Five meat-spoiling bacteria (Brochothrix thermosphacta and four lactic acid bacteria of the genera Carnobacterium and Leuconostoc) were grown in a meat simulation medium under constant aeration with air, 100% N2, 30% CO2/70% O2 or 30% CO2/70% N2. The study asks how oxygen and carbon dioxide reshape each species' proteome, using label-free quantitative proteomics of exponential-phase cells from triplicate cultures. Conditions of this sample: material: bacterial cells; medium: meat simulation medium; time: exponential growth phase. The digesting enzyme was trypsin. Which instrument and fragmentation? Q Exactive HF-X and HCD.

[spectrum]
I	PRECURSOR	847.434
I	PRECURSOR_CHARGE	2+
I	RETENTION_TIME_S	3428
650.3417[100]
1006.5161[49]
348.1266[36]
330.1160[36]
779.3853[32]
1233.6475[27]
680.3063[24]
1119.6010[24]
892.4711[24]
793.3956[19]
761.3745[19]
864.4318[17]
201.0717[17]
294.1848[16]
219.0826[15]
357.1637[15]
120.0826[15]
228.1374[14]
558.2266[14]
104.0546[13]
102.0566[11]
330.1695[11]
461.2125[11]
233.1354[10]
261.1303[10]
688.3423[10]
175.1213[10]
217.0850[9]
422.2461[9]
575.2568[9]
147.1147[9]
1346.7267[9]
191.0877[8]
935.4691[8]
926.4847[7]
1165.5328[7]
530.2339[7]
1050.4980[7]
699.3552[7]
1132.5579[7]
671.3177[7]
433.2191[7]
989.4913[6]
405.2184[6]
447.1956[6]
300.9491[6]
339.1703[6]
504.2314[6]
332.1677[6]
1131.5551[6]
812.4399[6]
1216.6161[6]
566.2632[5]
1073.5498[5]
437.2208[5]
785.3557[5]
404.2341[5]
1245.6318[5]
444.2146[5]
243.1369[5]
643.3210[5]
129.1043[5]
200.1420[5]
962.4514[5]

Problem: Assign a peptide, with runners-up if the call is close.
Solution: MSELNLNIEPMQFK
Assignment confidence: firm, 99%

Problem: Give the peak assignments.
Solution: 102.06 imm E, 104.05 imm M, 120.08 imm F, 129.10 y1-H2O, 147.11 y1, 191.09 a2, 200.14 internal LN-CO, 201.07 b2-H2O, 217.09 internal SE, 219.08 b2, 228.14 internal LN, 243.14 internal EL, 294.18 y2, 330.12 b3-H2O, 330.17 internal SEL, 348.13 b3, 357.16 internal PMQ, 404.23 y3-H2O, 405.22 y3-NH3, 422.25 y3, 433.22 a4, 444.21 internal SELN, 461.21 b4, 504.23 internal PMQF, 558.23 b5-NH3, 575.26 b5, 650.34 y5, 671.32 b6-NH3, 688.34 b6, 761.37 y6-H2O, 779.39 y6, 785.36 b7-NH3, 892.47 y7, 989.49 y8-NH3, 1006.52 y8, 1119.60 y9, 1216.62 y10-NH3, 1233.65 y10, 1346.73 y11